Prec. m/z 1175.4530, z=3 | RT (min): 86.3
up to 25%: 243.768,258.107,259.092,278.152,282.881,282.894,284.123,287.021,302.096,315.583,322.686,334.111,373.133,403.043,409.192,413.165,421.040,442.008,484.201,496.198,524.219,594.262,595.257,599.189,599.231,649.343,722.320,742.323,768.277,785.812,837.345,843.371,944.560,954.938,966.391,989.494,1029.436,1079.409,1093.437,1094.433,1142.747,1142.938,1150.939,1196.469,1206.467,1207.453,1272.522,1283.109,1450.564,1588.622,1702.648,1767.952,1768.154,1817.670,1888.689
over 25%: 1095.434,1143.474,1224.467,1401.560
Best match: VENNHQDEEEPEGEADDGEEENGETFADMMK (confident)
Formula: C140H206N38O65S2 | Calculated mass: 3523.3424 Da | Precursor error: -1.5 ppm | Explained intensity: 72% | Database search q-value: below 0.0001 | Source protein: Pseudouridylate synthase 7 homolog (PUS7, A0A671YT09) | Protein's organism: Sparus aurata | Stretches of unproven order: V1-H5, P11-E12, G13-A15, D17-E19, G23-E24, M30-K31
Peak labels:
ion	m/z
internal GEA	258.107
internal EE	259.092
y2	278.152
internal PEG	284.123
internal ADD	302.096
internal QDE	373.133
y3	409.192
internal EPEG	413.165
internal PEGEA	484.201
y4	524.219
b5	594.262
y5	595.257
internal PEGEAD	599.231
b6	722.320
y6	742.323
b7	837.345
y7	843.371
b8	966.391
y9	1029.436
b9	1095.434
y10	1143.474
y21++	1150.939
a10	1196.469
b10-H2O	1206.467
b10-NH3	1207.453
b10	1224.467
y11	1272.522
y12	1401.560
b12	1450.564
y15	1702.648
y16	1817.670

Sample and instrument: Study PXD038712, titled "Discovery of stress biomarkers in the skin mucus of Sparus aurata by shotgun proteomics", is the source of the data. Sample from Sparus aurata. Conditions of this sample: material: skin mucus; treatment: hypoxia. Protein digestion was performed with trypsin. The instrument in this experiment was Q Exactive.